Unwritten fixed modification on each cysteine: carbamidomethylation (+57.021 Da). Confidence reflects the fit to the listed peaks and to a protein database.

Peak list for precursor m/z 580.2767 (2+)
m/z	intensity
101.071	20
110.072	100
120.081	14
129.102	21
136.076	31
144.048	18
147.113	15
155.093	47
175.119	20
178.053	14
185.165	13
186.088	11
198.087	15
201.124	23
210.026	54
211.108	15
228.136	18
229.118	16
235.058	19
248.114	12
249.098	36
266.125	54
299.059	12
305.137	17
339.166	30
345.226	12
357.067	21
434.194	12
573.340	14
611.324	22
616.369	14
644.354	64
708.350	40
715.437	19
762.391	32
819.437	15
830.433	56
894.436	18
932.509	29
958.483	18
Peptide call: HQWPAFM[+15.9949]AR - probable, 90%
Chemical formula: C53H74N16O12S | Calculated mass: 1158.5393 Da | Precursor mass error: -0.4 ppm | Intensity explained: 45% | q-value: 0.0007 | Measured neutral mass: 1158.539 Da | Residues whose order the peaks leave open: H1-Q2, P4-A8
Assignments: Imm-Q (101.07), Imm-H (110.07), Imm-F (120.08), y1 (175.12), b2-H2O (248.11), b2-NH3 (249.10), b2 (266.13), b3-H2O (434.19), y6-CH4SO (644.35), y6 (708.35), y7-CH4SO (830.43), y7 (894.44), y8-CH4SO (958.48)

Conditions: The protein sample was treated with trypsin for digestion. For these measurements the instrument was Orbitrap Fusion. Processing: isotope clusters collapsed and converted to charge 1; other peaks left as measured.